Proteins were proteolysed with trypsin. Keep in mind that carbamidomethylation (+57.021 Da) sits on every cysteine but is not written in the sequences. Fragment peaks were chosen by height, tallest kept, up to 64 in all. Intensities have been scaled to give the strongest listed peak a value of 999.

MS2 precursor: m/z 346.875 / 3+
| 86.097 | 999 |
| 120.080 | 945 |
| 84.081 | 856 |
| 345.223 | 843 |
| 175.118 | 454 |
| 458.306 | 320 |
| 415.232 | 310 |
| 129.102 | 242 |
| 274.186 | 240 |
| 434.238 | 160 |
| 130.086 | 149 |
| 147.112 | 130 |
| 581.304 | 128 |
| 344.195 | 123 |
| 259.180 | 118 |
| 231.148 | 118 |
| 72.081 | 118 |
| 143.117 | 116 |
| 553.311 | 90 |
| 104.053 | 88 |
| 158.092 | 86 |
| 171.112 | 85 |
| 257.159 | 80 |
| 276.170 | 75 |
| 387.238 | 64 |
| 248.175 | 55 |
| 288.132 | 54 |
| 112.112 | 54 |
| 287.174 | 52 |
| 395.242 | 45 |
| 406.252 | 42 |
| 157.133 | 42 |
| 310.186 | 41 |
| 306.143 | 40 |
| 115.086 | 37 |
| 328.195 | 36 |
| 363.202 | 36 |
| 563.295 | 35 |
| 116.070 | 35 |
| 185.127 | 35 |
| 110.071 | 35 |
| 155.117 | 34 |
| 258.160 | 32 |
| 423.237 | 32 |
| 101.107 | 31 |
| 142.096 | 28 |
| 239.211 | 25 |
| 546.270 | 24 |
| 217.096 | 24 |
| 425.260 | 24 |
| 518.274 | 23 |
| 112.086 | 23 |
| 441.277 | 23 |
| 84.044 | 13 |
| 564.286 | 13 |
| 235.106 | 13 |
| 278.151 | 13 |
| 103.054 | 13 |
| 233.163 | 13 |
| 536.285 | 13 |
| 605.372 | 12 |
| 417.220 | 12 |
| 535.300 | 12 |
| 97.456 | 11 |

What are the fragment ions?
y1 175.118
y2 274.186
y3 345.223
y4 458.306
y5 605.372
b2 276.170
b3 363.202
b4 434.238
b5 581.304
y1-NH3 158.092
y2-NH3 257.159
y3-NH3 328.195
y4-NH3 441.277
b2-H2O 258.160
b5-H2O 563.295
a1 101.107
a2 248.175
a5 553.311
internal-AV-CO 143.117
internal-LA-CO 157.133
internal-AV 171.112
internal-LA 185.127
internal-FS-H2O 217.096
internal-FS 235.106
internal-FSA-H2O 288.132
internal-FSA 306.143
immonium V 72.081
immonium K-NH3 84.081
immonium L/I 86.097
immonium R-NH3 112.086
immonium F 120.080

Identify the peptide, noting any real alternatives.
KFSAFLAVR
Estimated confidence: confident, 99%

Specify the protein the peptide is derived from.
60S ribosomal protein L13 (5565979, A0A903U2Z5, Aedes aegypti), residues 175 to 183; number of other genes with the same peptide: 2.

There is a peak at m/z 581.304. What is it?
mz=581.304; ion=b5; description=the first 5 residues (KFSAF), charge 1+

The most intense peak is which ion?
That's immonium L/I at m/z 86.097, in other words the immonium ion of leucine or isoleucine.

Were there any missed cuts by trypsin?
Uncut after K1; total 1.